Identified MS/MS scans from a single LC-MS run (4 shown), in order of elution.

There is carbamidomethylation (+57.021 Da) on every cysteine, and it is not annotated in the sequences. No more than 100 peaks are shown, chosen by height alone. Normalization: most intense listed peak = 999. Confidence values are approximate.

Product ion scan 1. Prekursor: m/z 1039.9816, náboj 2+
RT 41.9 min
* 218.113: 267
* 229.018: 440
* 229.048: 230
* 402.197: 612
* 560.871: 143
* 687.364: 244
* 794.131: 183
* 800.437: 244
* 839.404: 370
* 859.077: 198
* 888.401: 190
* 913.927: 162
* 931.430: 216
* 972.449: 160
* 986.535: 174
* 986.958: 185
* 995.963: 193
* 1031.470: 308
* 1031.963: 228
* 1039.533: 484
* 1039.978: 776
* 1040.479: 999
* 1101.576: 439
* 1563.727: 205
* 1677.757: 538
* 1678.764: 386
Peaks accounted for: y(2) 218.113, y(4) 402.197, b(5) 687.364, b(6) 800.437, b(8) 986.535, b(9) 1101.576, b(13) 1563.727, b(14) 1677.757, b(14)^2+ 839.404, b(16)^2+ 931.430, b(17)-17^2+ 986.958, parent-17^2+ 1031.470, parent^2+ 1039.978, parent-17^2+ M+1 1031.963, parent^2+ M+1 1040.479, b(14) M+1 1678.764
Shortlist:
#1 KCREILSVDCSTNNPSQA (0.90)
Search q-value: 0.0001 | Residues the ladder does not order: K1-I5, S7-V8, C10-N13, P15-S16, Q17-A18

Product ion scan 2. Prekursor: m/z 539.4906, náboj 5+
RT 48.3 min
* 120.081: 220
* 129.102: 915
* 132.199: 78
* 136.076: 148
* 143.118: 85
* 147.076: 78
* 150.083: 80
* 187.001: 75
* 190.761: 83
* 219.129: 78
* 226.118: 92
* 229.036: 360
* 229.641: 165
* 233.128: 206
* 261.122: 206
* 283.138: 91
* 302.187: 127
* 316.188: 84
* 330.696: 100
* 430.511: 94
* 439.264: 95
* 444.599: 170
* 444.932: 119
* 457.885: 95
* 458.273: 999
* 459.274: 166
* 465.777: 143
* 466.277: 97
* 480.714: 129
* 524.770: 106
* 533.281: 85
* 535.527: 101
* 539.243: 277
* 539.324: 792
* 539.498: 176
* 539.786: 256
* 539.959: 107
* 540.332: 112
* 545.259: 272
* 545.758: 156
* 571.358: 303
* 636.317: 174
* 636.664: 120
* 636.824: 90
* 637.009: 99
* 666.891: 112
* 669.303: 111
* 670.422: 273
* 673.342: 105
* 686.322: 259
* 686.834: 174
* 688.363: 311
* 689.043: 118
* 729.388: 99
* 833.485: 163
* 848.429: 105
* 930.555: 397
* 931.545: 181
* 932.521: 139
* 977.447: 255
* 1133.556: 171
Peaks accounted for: y(4) 458.273, y(4)^2+ 229.641, y(5) 571.358, y(6) 670.422, y(7) 833.485, y(8) 930.555, y(8)^2+ 465.777, y(19)^3+ 688.363, b(2)^2+ 129.102, b(5)^2+ 316.188, int(PY-28) 233.128, int(PY) 261.122, immonium Y 136.076, y(4) M+1 459.274, y(8)^2+ M+1 466.277
Shortlist:
#1 KKM(ox)NLGVGAYRDDNGKPYVLPSVR (0.90)
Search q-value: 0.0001 | Residues the ladder does not order: M3-L5, G6-K16, P21-R24

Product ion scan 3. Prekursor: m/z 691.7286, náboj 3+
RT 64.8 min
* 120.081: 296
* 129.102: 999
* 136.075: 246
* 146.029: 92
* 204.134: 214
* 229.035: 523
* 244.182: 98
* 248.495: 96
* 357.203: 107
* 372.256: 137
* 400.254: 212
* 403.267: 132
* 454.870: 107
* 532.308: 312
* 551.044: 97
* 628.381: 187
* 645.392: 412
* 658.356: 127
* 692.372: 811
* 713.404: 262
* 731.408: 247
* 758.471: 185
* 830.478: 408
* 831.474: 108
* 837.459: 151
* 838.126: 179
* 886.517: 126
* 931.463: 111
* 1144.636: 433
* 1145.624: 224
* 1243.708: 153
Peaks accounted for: y(2) 204.134, y(4) 403.267, y(5) 532.308, y(6) 645.392, y(7) 758.471, y(11) 1144.636, y(12) 1243.708, y(16)^2+ 837.459, b(4) 400.254, b(7) 731.408, b(8) 830.478, b(13)^2+ 658.356, y(1)-18 129.102, b(7)-18 713.404, b(7)-18^2+ 357.203, immonium F 120.081, b(8) M+1 831.474
Shortlist:
#1 KASIPFSVVGSNQLIEAKGK (0.90)
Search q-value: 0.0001 | Residues the ladder does not order: K1-I4, P5-S7, G10-Q13, A17-K18, G19-K20

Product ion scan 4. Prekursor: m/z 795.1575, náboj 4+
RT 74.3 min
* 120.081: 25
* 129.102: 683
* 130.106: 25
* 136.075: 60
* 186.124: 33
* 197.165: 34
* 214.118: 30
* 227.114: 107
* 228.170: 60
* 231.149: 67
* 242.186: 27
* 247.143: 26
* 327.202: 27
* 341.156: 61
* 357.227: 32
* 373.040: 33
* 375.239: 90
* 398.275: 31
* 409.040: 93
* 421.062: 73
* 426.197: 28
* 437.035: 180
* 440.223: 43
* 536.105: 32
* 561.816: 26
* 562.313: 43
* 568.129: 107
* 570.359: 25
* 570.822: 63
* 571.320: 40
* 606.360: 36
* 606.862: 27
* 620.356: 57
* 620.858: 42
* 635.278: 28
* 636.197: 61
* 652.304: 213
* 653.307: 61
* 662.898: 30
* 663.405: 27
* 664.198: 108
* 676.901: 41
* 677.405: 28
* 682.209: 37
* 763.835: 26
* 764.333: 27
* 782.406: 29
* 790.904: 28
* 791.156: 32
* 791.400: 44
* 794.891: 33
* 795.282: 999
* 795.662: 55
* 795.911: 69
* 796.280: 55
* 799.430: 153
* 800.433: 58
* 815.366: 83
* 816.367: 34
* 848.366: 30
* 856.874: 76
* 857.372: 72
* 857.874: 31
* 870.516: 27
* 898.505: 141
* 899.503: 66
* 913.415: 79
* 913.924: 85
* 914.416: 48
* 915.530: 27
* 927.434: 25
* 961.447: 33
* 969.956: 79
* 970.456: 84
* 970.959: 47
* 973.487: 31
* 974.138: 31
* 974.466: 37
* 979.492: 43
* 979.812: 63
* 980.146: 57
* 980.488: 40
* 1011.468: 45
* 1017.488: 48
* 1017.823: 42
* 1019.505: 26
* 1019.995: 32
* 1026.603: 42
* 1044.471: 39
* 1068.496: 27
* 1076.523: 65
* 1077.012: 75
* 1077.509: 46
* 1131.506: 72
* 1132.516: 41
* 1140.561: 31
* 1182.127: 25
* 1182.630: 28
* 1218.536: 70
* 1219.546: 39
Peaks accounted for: y(2) 227.114, y(3) 341.156, y(4) 440.223, y(6) 652.304, y(7) 815.366, y(9) 1044.471, y(10) 1131.506, y(11) 1218.536, y(14)^2+ 763.835, y(15)^2+ 856.874, y(16)^2+ 913.415, y(17)^2+ 969.956, y(18)^2+ 1019.505, y(19)^2+ 1076.523, y(20)^2+ 1140.561, y(27)^3+ 979.492, b(2) 242.186, b(4) 398.275, b(6) 570.359, b(8) 799.430, b(9) 898.505, b(10) 1026.603, b(11)^2+ 570.822, b(12)^2+ 620.356, b(13)^2+ 676.901, b(22)^2+ 1182.127, y(6)-17 635.278, y(15)-17^2+ 848.366, y(17)-17^2+ 961.447, b(8)-17 782.406, b(11)-18^2+ 561.816, b(11)-17^2+ 562.313, parent-17^4+ 790.904, int(NV-28) 186.124, int(NV) 214.118, int(VK) 228.170, int(NVI) 327.202, int(PDVN) 426.197, immonium Y 136.075, b(11)^2+ M+1 571.320, b(12)^2+ M+1 620.858, y(6) M+1 653.307, b(13)^2+ M+1 677.405, y(14)^2+ M+1 764.333, parent-17^4+ M+1 791.156, parent-17^4+ M+2 791.400, b(8) M+1 800.433, y(7) M+1 816.367, y(15)^2+ M+1 857.372, y(15)^2+ M+2 857.874, b(9) M+1 899.503, y(16)^2+ M+1 913.924, y(17)^2+ M+1 970.456, y(17)^2+ M+2 970.959, y(10) M+1 1132.516, b(22)^2+ M+1 1182.630, y(11) M+1 1219.546
Shortlist:
#1 KLGVTANDVKNVIIWGNHSSTQYPDVNHA (0.99)
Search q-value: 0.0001 | Residues the ladder does not order: K1-L2, G3-V4, T5-A6, N7-D8, G16-H18, T21-Q22, P24-D25, H28-A29

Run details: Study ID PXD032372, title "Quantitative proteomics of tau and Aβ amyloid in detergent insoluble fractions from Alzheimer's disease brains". Source organism: Homo sapiens. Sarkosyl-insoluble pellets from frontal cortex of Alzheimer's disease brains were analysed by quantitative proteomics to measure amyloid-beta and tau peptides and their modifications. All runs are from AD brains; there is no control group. Recorded for this sample: material: frontal cortex; clinical group: Alzheimer's disease. For digestion, Lys-N was used. Recorded with HCD fragmentation (instrument: Orbitrap Eclipse).